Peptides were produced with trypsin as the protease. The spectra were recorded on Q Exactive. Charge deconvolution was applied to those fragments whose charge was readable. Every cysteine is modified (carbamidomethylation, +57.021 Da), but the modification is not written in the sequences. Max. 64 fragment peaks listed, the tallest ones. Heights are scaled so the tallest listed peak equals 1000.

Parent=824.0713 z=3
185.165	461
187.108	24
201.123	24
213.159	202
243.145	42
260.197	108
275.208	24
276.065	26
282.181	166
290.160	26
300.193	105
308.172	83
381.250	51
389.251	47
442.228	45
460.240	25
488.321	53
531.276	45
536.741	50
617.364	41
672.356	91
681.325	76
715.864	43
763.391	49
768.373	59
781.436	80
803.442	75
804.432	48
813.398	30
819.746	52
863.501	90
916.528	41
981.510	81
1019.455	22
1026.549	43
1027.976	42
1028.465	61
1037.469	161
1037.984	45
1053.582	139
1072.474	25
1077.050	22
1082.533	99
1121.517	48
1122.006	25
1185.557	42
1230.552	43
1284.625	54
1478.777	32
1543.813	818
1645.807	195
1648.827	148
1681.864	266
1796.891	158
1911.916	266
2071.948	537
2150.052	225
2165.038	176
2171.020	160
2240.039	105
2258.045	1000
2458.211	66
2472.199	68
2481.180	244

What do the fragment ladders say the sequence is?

Precursor: m/z 824.0713; charge: 3+; neutral mass: 2469.192 Da.

From a start of water plus a proton (19.018), the y ions read from the C-terminal end:
y2 275.208: +256.190 = perhaps K + K
y3 389.251: +114.043 = N
y4 488.321: +99.070 = V
y5 617.364: +129.043 = E
y6 803.442: +186.078 = W
y7 916.528: +113.086 = L/I
y8 1053.582: +137.054 = H
y? 1681.864: +628.282 = a gap, not read here
y? 1796.891: +115.027 = D
y? 1911.916: +115.025 = D
y? 2071.948: +160.032 = C(+57.02)
y? 2171.020: +99.072 = V
y? 2258.045: +87.025 = S
Difference between MH+ and the last y ion: 212.15 = a mass that would fit L/I + V

b ladder, starting at 1.007 for a proton, read from the N-terminus:
b2 213.159: +212.152 = a mass that would fit L/I + V
b3 300.193: +87.034 = S

Reading, N- to C-terminus: <gap 212.152>SVCDD<gap 628.282>HLWEVN<gap 256.190> (unresolved stretches are given as masses). I and L are not distinguished.

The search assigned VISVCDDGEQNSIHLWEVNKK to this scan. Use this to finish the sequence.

VI accounts for the 212.152 gap (calc. 212.152).
GEQNSI accounts for the 628.282 gap (calc. 628.282).
KK accounts for the 256.190 gap (calc. 256.190).
Whole peptide: calculated 2469.196 Da, measured 2469.192.

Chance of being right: 0.99
Identified fragments:
m/z 185.165: a2
m/z 187.108: internal SV
m/z 201.123: internal IS
m/z 213.159: b2
m/z 243.145: internal NK
m/z 275.208: y2
m/z 276.065: internal CD
m/z 282.181: b3-18
m/z 300.193: b3
m/z 381.250: b4-18
m/z 389.251: y3
m/z 488.321: y4
m/z 617.364: y5
m/z 803.442: y6
m/z 916.528: y7
m/z 1053.582: y8
m/z 1478.777: y12-17
m/z 1681.864: y14
m/z 1796.891: y15
m/z 1911.916: y16
m/z 2071.948: y17
m/z 2171.020: y18
m/z 2240.039: y19-18
m/z 2258.045: y19